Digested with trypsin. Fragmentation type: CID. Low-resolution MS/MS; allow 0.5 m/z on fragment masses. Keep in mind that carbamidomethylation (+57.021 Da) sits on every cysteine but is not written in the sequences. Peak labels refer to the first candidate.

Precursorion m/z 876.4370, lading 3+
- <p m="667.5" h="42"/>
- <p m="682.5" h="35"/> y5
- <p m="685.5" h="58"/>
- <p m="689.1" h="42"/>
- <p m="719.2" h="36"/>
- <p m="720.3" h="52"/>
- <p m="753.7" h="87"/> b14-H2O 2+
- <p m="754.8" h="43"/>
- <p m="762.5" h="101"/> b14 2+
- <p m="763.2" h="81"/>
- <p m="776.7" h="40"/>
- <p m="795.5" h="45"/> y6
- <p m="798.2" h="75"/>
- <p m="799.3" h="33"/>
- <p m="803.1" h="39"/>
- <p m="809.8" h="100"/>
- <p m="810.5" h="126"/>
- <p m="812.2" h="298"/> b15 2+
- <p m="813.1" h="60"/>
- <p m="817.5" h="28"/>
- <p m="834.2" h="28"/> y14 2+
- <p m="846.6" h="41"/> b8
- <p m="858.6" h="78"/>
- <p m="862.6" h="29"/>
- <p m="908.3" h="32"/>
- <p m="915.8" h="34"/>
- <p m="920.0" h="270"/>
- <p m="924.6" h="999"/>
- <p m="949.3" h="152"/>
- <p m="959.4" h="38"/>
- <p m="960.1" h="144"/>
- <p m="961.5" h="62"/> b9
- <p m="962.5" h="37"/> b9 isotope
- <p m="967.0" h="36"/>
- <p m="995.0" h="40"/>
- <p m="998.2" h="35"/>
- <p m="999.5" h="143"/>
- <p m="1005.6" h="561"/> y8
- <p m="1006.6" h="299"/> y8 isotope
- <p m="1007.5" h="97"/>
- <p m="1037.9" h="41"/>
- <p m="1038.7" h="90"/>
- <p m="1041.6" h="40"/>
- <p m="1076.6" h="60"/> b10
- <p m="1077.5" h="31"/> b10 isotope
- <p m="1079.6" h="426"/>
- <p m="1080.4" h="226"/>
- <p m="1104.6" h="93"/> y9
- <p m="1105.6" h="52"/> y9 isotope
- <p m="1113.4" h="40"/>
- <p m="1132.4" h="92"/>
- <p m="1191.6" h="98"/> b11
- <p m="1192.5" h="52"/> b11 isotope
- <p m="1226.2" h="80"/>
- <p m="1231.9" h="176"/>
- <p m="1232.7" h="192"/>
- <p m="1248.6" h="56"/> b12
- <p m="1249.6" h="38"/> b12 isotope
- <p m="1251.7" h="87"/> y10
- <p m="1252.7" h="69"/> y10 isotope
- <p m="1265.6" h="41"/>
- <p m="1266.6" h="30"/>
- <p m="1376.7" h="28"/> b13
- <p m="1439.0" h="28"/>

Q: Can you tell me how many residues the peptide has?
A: The peptide has 23 residues.

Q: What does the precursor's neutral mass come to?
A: 2626.289 Da, i.e. (m/z − 1.00728) × 3.

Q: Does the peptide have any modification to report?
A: No, there is none to report.

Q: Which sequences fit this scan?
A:
1) GVTRPYTADDDGKFVPIIAFECR - high, 99%

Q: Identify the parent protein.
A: Uncharacterized protein (CHLRE_09g395800v5, A0A2K3DD74), residues 82 to 104.

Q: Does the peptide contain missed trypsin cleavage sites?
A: It contains 1, located after K13.